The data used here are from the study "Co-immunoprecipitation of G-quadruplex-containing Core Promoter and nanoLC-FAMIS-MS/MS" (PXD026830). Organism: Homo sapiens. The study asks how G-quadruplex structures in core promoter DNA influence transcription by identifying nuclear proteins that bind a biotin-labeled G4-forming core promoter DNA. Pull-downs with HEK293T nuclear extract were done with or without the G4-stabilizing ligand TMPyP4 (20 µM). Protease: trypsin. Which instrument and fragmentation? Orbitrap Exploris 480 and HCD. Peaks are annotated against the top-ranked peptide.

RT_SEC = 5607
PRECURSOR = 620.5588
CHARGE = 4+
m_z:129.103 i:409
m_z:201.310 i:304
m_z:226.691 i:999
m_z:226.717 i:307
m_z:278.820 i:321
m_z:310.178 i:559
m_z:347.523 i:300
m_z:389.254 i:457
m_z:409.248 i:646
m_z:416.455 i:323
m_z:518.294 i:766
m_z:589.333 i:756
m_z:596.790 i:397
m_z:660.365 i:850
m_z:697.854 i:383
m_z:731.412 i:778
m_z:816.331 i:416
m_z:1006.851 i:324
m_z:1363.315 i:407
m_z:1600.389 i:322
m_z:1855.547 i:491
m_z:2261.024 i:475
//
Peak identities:
  389.254 y3
  518.294 y4
  589.333 y5
  660.365 y6
  731.412 y7
  596.790 b10^2
Candidate: KNLDVM(ox)KEAM(ox)VQAEEAAAEITR
Estimated confidence: 0.90
PTMs: oxidation on M6 and oxidation on M10
Error: -1.3 ppm
Share of listed intensity explained: 36%
Bond coverage: 6 of 21
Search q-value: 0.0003
Source protein: Nucleolar protein 56 (NOP56, O00567)
Organism: Homo sapiens
Observed mass: 2478.206 Da
Order not shown by the fragments: K1-M10, V11-E15, I20-R22